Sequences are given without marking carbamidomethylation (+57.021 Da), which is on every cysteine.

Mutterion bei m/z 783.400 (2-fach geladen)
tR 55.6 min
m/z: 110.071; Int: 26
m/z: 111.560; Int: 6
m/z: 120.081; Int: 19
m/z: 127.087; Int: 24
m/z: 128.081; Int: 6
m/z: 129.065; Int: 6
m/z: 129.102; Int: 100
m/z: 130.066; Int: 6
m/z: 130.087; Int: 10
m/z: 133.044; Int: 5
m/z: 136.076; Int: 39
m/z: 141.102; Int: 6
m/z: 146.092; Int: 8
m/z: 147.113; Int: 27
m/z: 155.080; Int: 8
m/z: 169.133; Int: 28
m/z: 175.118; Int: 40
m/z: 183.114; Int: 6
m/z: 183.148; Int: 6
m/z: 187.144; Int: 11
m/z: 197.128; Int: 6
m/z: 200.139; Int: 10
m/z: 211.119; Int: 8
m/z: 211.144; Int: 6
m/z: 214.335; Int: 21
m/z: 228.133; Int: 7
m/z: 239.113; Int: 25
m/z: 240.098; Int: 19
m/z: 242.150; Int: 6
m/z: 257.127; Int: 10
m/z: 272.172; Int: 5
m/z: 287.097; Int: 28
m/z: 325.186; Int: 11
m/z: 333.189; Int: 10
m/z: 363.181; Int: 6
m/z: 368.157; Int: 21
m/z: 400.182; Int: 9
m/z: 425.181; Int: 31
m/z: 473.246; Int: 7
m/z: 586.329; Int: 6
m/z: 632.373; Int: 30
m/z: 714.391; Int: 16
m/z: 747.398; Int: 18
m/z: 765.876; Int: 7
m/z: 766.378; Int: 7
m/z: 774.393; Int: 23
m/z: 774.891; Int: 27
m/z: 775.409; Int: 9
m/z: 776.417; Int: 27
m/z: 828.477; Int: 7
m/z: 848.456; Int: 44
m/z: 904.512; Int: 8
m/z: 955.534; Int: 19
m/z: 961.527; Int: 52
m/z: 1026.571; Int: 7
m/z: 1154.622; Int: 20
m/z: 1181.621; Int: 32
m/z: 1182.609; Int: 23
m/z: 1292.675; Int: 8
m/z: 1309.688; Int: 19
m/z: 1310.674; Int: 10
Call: QQQGYLTDSVLSAR
Certainty: firm
Matched intensity: 42%; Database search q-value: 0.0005; Source protein: K Homology domain-containing protein (DPMN_139312, A0A9D4G8X1); Organism: Dreissena polymorpha; Measured neutral mass: 1564.785 Da; Order not shown by the fragments: G4-Y5, S9-L11, S12-A13
Fragment annotation: y1 (175.118), y3 (333.189), y6 (632.373), y7 (747.398), y8 (848.456), y9 (961.527), y11 (1181.621), y12 (1309.688), b2 (257.127), b2-18 (239.113), b2-17 (240.098), b3-17 (368.157), b4-17 (425.181), prec-18(2+) (774.393), prec-17(2+) (774.891), imm Y (136.076)

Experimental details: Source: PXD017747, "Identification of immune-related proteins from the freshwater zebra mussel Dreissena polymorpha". This sample is of Dreissena polymorpha origin. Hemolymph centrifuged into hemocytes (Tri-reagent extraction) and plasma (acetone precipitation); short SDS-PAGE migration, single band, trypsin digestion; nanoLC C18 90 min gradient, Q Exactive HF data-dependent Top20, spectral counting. Enzymatic digestion was performed using trypsin. Mass spectrometer used: Q Exactive HF.